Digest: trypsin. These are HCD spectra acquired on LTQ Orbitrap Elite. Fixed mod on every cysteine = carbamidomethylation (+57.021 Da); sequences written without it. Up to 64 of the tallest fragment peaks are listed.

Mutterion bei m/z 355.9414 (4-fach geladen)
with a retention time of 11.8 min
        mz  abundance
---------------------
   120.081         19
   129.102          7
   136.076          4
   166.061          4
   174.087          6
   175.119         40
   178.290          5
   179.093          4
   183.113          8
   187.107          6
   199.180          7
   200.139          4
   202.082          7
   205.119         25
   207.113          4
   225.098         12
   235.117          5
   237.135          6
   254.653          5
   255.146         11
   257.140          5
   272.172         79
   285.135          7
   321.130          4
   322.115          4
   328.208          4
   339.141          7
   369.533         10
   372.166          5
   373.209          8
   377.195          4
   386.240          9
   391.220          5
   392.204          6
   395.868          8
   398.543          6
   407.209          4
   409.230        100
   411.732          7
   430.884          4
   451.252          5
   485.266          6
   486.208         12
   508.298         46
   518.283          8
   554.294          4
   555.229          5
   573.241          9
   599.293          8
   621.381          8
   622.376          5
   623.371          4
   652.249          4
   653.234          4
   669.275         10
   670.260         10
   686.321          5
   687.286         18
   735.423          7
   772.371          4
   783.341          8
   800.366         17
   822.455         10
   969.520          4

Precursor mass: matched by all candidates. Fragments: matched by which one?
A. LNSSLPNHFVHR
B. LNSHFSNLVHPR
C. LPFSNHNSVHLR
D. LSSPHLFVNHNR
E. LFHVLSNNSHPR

B - LNSHFSNLVHPR. Number of matched b and y ions: 3 for A, 17 for B, 1 for C, 1 for D and 4 for E.

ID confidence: near certain, 99%
Fragment matches:
immonium F	120.081
internal NS-CO	174.087
y_1	175.119
a_2	200.139
internal NS	202.082
y_3++	205.119
internal SH	225.098
internal HP	235.117
internal VH	237.135
y_4++	254.653
y_2-NH3	255.146
internal HF-CO	257.140
y_2	272.172
internal HF	285.135
internal NSH-H2O	321.130
internal NSH	339.141
y_9+++	369.533
internal SHF	372.166
y_3-H2O	391.220
y_3-NH3	392.204
y_10+++	398.543
y_3	409.230
y_7++	411.732
y_8++	485.266
internal NSHF	486.208
y_4	508.298
b_5	599.293
y_5	621.381
b_6	686.321
y_6	735.423
a_7	772.371
b_7-NH3	783.341
b_7	800.366
y_7	822.455
y_8	969.520